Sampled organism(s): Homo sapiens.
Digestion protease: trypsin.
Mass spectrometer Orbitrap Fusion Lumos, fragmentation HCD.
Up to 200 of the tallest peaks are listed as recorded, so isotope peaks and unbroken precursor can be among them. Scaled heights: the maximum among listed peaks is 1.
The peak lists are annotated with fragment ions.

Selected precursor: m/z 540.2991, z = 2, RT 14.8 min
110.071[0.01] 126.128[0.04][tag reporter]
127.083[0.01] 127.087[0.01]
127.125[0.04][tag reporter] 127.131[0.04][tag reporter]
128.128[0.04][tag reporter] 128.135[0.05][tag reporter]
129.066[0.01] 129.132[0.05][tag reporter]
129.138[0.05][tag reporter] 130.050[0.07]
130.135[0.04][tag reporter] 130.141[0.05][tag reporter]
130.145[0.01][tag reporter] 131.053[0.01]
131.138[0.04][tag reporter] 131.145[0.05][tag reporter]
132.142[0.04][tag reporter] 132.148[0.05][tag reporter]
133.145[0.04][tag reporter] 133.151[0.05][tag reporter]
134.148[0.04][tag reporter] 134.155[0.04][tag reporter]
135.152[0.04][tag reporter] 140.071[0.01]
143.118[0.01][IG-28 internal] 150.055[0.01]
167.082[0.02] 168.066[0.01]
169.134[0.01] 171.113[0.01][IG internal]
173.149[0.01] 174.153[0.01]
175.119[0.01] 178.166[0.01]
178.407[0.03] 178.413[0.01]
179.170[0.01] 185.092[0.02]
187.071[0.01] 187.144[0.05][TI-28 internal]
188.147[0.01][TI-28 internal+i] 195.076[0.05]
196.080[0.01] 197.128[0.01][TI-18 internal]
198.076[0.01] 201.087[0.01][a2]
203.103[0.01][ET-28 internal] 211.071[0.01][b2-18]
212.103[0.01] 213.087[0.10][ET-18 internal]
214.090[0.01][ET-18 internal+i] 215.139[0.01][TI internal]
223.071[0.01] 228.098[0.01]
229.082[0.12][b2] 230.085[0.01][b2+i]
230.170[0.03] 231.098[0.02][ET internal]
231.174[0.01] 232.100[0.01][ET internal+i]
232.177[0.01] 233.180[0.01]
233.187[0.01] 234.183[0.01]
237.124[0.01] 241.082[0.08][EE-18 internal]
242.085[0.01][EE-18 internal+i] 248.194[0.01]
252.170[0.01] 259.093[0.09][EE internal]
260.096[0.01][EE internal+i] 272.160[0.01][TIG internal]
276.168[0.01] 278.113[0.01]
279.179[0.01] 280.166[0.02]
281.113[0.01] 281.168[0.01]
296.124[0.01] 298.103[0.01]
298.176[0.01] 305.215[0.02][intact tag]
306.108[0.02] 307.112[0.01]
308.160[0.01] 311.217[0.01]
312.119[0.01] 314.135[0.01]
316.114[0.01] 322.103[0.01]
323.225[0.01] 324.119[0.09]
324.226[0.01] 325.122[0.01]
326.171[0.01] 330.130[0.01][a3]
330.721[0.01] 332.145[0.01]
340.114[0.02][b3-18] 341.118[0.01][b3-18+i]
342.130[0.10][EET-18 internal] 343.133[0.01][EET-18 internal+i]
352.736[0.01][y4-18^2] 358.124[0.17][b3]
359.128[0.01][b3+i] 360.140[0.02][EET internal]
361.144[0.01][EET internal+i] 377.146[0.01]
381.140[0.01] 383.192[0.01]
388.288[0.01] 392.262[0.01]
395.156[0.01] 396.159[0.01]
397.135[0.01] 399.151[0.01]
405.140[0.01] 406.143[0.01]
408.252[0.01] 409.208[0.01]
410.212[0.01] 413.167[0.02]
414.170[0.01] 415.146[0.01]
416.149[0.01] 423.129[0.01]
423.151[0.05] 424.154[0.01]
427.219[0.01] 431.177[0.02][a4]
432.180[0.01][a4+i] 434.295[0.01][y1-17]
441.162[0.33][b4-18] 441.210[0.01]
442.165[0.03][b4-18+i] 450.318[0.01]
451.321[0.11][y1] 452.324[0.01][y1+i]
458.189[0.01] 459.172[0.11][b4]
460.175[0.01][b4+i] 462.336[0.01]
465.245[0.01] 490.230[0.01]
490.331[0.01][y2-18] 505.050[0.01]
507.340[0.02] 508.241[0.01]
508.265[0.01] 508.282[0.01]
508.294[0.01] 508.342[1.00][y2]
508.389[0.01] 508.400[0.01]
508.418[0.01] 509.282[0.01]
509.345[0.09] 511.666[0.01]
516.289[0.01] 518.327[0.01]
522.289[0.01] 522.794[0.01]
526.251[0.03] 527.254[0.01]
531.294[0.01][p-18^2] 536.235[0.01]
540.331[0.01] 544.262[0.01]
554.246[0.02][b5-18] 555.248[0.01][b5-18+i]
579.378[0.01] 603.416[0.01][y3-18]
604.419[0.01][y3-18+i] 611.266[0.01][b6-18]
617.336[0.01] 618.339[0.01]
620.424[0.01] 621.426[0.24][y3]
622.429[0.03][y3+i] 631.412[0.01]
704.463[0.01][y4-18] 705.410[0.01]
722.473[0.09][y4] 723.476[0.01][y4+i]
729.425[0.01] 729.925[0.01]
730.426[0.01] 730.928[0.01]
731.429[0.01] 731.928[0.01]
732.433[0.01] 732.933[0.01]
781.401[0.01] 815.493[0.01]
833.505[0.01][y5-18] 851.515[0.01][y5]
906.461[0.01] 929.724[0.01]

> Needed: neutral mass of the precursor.
It comes to 1078.584 Da, via (m/z − 1.00728) × 2.

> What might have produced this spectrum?
[+42.0106]-GEETIGK[+304.2071]
How sure: almost certain
Alternative assignments: none found

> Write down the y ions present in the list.
y1, y2, y3, y4 and y5.

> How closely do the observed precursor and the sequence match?
Calculated m/z: 540.2988; error: +0.5 ppm.